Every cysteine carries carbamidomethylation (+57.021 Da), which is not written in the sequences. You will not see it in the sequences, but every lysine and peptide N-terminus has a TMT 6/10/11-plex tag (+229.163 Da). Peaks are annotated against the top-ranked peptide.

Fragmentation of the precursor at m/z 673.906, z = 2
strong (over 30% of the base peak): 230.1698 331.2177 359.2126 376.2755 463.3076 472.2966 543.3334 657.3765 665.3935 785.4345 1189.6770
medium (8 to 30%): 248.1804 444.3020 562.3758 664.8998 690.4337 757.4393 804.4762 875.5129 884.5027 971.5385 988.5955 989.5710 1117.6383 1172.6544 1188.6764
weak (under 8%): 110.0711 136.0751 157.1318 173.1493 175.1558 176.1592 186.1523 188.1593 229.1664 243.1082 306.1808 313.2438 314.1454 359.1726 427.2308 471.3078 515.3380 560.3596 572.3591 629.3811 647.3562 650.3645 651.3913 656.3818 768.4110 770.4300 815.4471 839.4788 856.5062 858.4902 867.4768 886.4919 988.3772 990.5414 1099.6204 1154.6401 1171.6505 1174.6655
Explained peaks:
376.2755,y(1)
463.3076,y(2)
562.3758,y(3)
690.4337,y(4)
804.4762,y(5)
875.5129,y(6)
988.5955,y(7)
359.2126,b(1)
472.2966,b(2)
543.3334,b(3)
657.3765,b(4)
785.4345,b(5)
884.5027,b(6)
971.5385,b(7)
858.4902,y(6)-NH3
768.4110,b(5)-NH3
867.4768,b(6)-NH3
331.2177,a(1)
444.3020,a(2)
515.3380,a(3)
629.3811,a(4)
757.4393,a(5)
856.5062,a(6)
664.8998,precursor-H2O 2+
665.3935,precursor-NH3 2+
243.1082,int(NQ)
314.1454,int(ANQ)
427.2308,int(LANQ)
230.1698,whole tag
Peptide matches:
  ELANQVSK | 0.99
Modifications: only the fixed ones; Chemical formula: C53[13C]8H105N13[15N]2O18; Monoisotopic mass: 1345.7971 Da; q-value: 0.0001; Residues whose order the peaks leave open: none

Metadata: Species listed for the study: Homo sapiens and Mus musculus. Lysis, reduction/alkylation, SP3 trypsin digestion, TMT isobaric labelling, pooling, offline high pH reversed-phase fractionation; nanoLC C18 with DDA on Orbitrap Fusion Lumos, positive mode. Experimental condition: method: TMT isobaric labelling, high pH reversed-phase fractionation, nanoLC-MS/MS DDA; fraction: fraction 11. Proteolytic enzyme: trypsin. The fragmentation method was HCD.